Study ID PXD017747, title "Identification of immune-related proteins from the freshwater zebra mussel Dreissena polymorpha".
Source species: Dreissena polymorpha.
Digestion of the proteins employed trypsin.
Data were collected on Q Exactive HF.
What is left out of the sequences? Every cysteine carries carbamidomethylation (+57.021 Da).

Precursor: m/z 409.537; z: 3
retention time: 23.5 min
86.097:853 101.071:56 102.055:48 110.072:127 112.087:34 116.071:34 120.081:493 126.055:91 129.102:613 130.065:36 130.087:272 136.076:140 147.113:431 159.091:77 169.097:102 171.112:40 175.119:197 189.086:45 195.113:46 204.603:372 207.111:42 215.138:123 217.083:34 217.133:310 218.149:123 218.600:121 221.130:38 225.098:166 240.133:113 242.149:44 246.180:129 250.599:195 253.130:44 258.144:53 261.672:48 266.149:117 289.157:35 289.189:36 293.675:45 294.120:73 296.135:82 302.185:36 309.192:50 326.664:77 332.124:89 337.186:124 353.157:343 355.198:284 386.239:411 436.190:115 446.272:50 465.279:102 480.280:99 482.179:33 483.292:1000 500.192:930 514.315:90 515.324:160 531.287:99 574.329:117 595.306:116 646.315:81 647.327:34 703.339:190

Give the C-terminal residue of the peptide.
The residue is lysine (K).

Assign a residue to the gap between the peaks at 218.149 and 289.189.
Peak-to-peak difference 71.040; matches alanine (A), residue mass 71.037.

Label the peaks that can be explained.
immonium H 110.072, immonium F 120.081, y1-H2O 129.102, y1-NH3 130.087, y1 147.113, int. PA 169.097, int. PP 195.113, y2 218.149, b2 225.098, int. PAA 240.133, y5^2 242.149, b5^2 250.599, int. PPA 266.149, y3 289.189, b3 296.135, int. PPAA 337.186, b4 353.157, y4 386.239, b5-CH4SO 436.190, b5-H2O 482.179, y5 483.292, b5 500.192

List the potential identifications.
{"SHAGM[Oxidation]PFPPAAK": "99%"}

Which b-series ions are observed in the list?
b2, b3, b4 and b5.

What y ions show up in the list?
y1, y2, y3, y4 and y5.

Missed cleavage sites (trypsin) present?
Missed cleavages: none.

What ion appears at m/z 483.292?
The peak at m/z 483.292 is y5: the last 5 residues (PPAAK), charge 1+.